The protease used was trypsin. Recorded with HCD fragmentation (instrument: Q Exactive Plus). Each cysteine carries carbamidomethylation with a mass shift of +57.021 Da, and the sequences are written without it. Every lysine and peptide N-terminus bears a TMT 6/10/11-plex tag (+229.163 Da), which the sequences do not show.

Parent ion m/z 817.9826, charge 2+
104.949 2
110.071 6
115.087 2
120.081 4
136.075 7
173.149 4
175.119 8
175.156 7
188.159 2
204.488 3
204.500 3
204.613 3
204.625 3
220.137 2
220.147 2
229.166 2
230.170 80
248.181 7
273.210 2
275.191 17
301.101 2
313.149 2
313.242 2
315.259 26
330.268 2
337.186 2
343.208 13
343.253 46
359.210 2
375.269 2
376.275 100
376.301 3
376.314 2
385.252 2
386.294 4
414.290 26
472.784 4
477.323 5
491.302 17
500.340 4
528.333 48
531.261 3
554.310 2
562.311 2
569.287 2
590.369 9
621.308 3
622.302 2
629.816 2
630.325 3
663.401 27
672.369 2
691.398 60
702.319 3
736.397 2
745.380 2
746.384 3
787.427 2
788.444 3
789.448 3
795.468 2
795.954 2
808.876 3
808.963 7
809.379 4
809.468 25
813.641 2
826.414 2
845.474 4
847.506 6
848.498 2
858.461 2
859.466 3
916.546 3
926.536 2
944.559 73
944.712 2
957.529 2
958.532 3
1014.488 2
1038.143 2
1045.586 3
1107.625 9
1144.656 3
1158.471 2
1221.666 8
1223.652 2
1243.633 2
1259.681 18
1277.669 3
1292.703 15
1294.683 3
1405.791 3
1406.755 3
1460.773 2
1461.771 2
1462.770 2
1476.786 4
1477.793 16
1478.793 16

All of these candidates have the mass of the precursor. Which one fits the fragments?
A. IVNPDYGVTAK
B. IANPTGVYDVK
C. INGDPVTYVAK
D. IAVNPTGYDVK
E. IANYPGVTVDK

The peptide is IANYPGVTVDK (E).

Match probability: 99%
Explained peaks: 136.075 Imm-Y; 230.170 cleaved tag; 315.259 a_1; 343.253 b_1; 376.275 y_1; 386.294 a_2; 414.290 b_2; 472.784 y_7 2+; 491.302 y_2; 500.340 a_3; 528.333 b_3; 554.310 y_8 2+; 590.369 y_3; 663.401 a_4; 691.398 b_4; 788.444 b_5; 809.468 precursor-NH3 2+; 845.474 b_6; 847.506 y_6; 926.536 b_7-H2O; 1045.586 b_8; 1107.625 y_8; 1144.656 b_9; 1221.666 y_9; 1259.681 b_10; 1292.703 y_10